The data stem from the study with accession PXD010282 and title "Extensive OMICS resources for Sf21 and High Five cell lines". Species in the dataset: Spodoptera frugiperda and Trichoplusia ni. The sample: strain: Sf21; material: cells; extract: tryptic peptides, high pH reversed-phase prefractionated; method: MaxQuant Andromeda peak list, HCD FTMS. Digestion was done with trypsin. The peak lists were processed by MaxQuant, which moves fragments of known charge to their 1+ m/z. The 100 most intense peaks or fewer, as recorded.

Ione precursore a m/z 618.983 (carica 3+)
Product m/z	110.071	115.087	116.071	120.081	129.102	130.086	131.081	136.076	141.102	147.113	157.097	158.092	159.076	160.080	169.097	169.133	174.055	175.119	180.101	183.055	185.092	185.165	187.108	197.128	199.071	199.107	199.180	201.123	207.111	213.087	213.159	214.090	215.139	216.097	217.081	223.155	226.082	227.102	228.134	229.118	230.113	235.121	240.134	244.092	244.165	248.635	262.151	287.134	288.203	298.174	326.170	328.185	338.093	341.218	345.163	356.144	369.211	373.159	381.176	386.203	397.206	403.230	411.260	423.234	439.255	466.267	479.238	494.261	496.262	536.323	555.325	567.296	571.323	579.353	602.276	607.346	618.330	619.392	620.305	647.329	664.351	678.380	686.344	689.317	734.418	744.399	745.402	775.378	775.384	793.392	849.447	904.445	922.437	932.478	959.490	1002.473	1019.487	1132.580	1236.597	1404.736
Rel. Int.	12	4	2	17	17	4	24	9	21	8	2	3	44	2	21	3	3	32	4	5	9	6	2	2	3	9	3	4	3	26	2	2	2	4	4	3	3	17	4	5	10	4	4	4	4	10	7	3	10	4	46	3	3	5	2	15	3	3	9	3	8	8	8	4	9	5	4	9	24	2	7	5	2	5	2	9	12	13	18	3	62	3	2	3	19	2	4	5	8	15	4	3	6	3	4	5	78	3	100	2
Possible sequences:
1. SAAPAPDLLPEEPAPHSR - confident, 99%
PTMs: none
Molecular formula: C81H127N23O27
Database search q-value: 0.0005
Observed mass: 1853.927 Da
Cleavage: one end was not made by the enzyme
Ions assigned: y9 (1019.487) | y6 (664.351) | internal PDL (326.170) | b2 (159.076) | y1 (175.119) | y4 (496.262) | a2 (131.081) | y7 (793.392) | internal PEE (356.144) | immonium H (110.071) | y4^2 (248.635) | b3 (230.113) | internal PAPD (381.176) | internal PDLL (439.255) | internal PAPDL (494.261) | internal PAPDLL (607.346) | internal APDL (397.206) | y7-18 (775.384) | y2 (262.151) | y8 (922.437) | y5 (567.296) | internal AAP (240.134) | y4-17 (479.238) | y1-17 (158.092) | y10 (1132.580) | y6-17 (647.329) | b2 isotope (160.080)